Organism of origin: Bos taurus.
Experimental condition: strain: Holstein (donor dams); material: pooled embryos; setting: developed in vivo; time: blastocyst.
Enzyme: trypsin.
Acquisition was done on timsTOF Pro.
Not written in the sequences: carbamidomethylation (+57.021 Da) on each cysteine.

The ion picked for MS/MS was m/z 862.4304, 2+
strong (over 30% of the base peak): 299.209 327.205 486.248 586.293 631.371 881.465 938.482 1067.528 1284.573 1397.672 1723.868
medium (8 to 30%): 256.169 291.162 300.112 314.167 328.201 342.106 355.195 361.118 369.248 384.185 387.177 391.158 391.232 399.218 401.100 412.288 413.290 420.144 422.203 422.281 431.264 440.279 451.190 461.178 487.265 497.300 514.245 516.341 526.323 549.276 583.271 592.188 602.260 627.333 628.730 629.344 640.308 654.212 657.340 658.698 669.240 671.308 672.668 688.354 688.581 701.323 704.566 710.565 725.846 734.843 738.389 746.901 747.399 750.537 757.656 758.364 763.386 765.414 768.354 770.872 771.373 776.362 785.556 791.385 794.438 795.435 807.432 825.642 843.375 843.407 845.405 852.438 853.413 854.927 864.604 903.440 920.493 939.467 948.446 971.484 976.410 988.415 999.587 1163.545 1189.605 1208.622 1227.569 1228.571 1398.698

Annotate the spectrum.
y3 = 291.162 | y6 = 631.371 | y7 = 794.438 | y8 = 881.465 | y9 = 938.482 | y10 = 1067.528 | y11 = 1227.569 | y12 = 1284.573 | y13 = 1397.672 | y14(2+) = 734.843 | b3 = 256.169 | b4 = 327.205 | b5 = 440.279 | b6 = 497.300 | b7 = 657.340 | b9 = 843.407 | y9-18 = 920.493 | y14-18(2+) = 725.846 | b5-18 = 422.281 | b8-18 = 768.354 | a5 = 412.288 | precursor-18(2+) = 853.413 | y11 M+1 = 1228.571

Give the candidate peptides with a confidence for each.
* LAAALGCEGSYLQVGSK | 99%

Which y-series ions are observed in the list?
y3, y6, y7, y8, y9, y10, y11, y12, y13 and y14.